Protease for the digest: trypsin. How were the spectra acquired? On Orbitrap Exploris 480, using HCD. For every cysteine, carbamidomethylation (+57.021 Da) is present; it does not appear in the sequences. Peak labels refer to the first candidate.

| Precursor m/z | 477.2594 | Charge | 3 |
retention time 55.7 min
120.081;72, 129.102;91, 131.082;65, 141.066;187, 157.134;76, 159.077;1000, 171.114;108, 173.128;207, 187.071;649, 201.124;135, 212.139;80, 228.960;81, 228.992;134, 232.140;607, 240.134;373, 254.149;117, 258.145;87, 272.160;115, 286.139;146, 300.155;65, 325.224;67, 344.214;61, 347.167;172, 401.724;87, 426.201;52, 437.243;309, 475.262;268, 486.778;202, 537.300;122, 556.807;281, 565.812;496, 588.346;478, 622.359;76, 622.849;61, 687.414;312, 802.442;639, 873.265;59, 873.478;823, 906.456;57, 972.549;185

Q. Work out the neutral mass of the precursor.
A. 1428.756 Da, i.e. (m/z − 1.00728) × 3.

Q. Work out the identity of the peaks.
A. [(232.140, "y2 +GR"), (347.167, "y3 +D"), (475.262, "y4 +K"), (588.346, "y5 +I"), (687.414, "y6 +V"), (344.214, "y6++"), (802.442, "y7 +D"), (401.724, "y7++"), (873.478, "y8 +A"), (437.243, "y8++"), (972.549, "y9 +V"), (486.778, "y9++"), (537.300, "y10++ +T"), (565.812, "y11++ +G"), (622.359, "y12++ +L"), (187.071, "b2 +DA"), (300.155, "b3 +L"), (556.807, "y11-H2O++"), (159.077, "a2"), (272.160, "a3"), (171.114, "int LG"), (173.128, "int TV-CO"), (201.124, "int TV"), (240.134, "int GTV-H2O"), (258.145, "int GTV"), (286.139, "int VAD")]

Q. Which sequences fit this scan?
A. DALGTVADVIKDGR
Match confidence: 99%
Close rivals: none

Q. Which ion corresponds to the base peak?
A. The signal at m/z 159.077 corresponds to a2, namely the first 2 residues (DA), charge 1+, minus CO.